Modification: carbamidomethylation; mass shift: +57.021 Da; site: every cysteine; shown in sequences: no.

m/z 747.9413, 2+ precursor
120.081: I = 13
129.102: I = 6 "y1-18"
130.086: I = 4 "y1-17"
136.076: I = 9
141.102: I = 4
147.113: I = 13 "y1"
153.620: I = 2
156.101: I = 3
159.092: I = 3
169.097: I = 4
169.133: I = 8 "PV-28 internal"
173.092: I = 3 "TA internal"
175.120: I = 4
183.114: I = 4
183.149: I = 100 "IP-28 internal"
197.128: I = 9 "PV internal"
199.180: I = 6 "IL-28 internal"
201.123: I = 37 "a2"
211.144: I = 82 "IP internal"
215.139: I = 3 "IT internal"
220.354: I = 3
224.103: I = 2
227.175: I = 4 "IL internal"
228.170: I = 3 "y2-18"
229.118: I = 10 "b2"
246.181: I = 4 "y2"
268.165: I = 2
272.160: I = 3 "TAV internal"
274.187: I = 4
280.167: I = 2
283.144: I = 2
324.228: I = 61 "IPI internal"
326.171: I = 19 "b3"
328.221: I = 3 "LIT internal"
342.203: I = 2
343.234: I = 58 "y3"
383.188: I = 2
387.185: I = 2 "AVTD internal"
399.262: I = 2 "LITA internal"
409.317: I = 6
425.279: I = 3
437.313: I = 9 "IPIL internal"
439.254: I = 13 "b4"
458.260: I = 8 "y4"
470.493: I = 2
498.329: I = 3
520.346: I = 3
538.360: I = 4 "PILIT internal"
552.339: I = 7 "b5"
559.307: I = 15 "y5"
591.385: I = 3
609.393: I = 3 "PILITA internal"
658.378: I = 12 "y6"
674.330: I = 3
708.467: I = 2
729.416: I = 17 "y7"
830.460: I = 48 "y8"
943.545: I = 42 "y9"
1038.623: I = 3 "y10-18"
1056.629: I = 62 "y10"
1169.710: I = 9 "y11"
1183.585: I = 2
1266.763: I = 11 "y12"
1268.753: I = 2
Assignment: DIPILITAVTDPVK
Confidence in the match: 0.99
Runners-up: none found
Precursor error: -1.6 ppm; Share of listed intensity explained: 88%; Bonds covered: 12 of 13; Measured neutral mass: 1493.868 Da; Order not fixed by the main ion series: D1-I2

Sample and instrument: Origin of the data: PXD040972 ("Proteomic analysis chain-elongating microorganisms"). Digestion protease: trypsin. Precursors were fragmented using HCD; instrument: Q Exactive.